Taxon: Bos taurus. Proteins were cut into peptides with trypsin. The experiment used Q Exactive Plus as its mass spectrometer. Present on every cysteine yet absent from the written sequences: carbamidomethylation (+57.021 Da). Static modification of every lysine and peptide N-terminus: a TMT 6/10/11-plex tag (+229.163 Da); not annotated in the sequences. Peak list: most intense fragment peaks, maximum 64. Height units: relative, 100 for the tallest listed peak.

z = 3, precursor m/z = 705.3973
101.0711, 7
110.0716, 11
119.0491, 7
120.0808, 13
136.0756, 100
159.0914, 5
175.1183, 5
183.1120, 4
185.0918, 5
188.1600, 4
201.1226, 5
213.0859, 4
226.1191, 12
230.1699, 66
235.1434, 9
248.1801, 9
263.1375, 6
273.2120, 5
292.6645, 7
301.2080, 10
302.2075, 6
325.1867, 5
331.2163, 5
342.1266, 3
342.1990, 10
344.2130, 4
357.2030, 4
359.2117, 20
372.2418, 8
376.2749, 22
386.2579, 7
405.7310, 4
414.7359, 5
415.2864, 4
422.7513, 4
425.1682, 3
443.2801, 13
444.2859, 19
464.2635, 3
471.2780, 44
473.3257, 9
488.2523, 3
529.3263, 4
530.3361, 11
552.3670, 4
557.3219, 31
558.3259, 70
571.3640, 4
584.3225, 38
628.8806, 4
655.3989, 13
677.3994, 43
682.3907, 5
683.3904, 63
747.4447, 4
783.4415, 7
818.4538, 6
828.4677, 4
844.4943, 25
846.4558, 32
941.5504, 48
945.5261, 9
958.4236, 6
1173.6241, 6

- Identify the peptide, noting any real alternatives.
  EPQVYVLDPPKEEL
Match confidence: 99%

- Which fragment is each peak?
  101.0711: Q immonium
136.0756: Y immonium
185.0918: int(DP-CO)
213.0859: int(DP)
226.1191: int(PQ)
230.1699: whole tag
235.1434: int(VY-CO)
263.1375: int(VY)
325.1867: int(PQV)
331.2163: a1
359.2117: b1
422.7513: y5^2
471.2780: y6^2
488.2523: int(PQVY)
552.3670: int(PPK)
584.3225: b3
655.3989: a4
683.3904: b4
747.4447: y4
818.4538: a5
844.4943: y5
846.4558: b5
941.5504: y6
945.5261: b6
1173.6241: b8